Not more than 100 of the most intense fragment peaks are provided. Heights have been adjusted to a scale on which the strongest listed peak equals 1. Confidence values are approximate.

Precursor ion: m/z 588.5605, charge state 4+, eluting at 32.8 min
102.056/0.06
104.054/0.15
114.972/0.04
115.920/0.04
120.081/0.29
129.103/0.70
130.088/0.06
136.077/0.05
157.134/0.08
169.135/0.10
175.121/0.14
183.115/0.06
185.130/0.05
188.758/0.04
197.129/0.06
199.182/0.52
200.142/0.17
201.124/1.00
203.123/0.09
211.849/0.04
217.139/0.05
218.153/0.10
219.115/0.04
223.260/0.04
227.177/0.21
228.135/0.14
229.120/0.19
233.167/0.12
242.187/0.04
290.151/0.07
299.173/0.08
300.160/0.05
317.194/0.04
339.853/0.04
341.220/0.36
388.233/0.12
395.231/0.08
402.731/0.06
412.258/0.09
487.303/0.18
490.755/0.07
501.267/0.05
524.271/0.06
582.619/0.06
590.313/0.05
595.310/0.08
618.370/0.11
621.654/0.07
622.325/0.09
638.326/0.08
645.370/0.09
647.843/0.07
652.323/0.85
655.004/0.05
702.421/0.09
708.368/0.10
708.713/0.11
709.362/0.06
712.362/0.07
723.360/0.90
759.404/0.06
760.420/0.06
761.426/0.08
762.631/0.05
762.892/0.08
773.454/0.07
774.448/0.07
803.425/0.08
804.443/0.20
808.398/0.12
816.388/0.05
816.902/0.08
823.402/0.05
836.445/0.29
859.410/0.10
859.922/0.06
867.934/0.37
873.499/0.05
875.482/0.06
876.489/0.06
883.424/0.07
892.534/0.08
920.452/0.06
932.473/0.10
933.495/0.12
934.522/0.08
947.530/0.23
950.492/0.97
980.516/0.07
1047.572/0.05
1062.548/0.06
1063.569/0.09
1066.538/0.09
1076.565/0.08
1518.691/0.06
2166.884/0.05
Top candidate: DIFLKPNTENIFDFRGPEAK
Chance of being right: 90%
Other possibilities: nothing close
Chemical formula: C108H163N27O32; Precursor mass error: +7.3 ppm; Explained intensity: 28%; Bonds covered: 8 of 19; Source protein: Cysteine synthase (DEACI_0293, A0A8S0X182); Location: 383-402; Species: Acididesulfobacillus acetoxydans; Measured neutral mass: 2350.213 Da; Residues the ladder does not order: D1-I2, F3-L4, P6-N10, F12-D13, F14-R15, G16-E18, A19-K20
Interpreted peaks: 218.153 -> y2; 501.267 -> y5; 804.443 -> y7; 402.731 -> y7^2; 1066.538 -> y9; 590.313 -> y10^2; 867.934 -> y15^2; 621.654 -> y16^3; 708.368 -> y18^3; 229.120 -> b2; 129.103 -> y1-H2O; 130.088 -> y1-NH3; 200.142 -> y2-H2O; 638.326 -> y11-H2O^2; 859.410 -> y15-NH3^2; 201.124 -> a2; 102.056 -> E immonium; 120.081 -> F immonium
Likely also present: LLNLAGAYWR (2+), giving 175.121 -> y1; 227.177 -> b2; 341.220 -> b3; 652.323 -> y5; 723.360 -> y6; 836.445 -> y7; 950.492 -> y8; 1063.569 -> y9

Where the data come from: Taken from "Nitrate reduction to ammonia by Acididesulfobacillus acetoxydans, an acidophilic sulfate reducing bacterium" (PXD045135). In terms of species, the sample is from Acididesulfobacillus acetoxydans. Proteolysis was carried out with trypsin. Which instrument and fragmentation? Orbitrap Exploris 480 and HCD.